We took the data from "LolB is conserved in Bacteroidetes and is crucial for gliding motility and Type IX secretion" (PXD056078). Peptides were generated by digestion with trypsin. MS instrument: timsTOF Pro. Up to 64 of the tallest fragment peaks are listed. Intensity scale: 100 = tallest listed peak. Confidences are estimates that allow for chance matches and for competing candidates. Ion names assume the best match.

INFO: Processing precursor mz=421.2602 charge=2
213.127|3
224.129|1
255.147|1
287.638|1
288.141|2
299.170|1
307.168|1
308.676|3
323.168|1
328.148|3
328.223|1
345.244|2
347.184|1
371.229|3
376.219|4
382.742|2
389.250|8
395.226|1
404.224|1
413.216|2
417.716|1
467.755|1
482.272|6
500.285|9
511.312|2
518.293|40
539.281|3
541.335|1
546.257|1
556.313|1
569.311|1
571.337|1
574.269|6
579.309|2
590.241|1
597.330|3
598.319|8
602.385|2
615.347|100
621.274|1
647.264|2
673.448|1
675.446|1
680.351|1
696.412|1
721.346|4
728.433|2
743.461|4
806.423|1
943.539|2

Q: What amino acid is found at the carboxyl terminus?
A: The residue is lysine (K).

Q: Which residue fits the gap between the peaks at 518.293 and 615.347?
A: Between the peaks lies a gap of 97.054, matching proline (P), for which the residue mass is 97.053.

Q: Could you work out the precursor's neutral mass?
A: (m/z − 1.00728) × 2 = 840.506 Da.

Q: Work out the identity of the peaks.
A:
389.250: y3 +KNK
518.293: y4 +E
615.347: y5 +P
728.433: y6 +L
500.285: y4-H2O
597.330: y5-H2O
598.319: y5-NH3
299.170: y5-H2O 2+

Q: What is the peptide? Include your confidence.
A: ILPEKNK
Assignment confidence: 99%

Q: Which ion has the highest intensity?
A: m/z 615.347 = y5; the last 5 residues (PEKNK), charge 1+.

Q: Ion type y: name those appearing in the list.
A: y3, y4, y5 and y6.

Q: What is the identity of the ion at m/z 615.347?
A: The ion y5 accounts for m/z 615.347: the last 5 residues (PEKNK), charge 1+.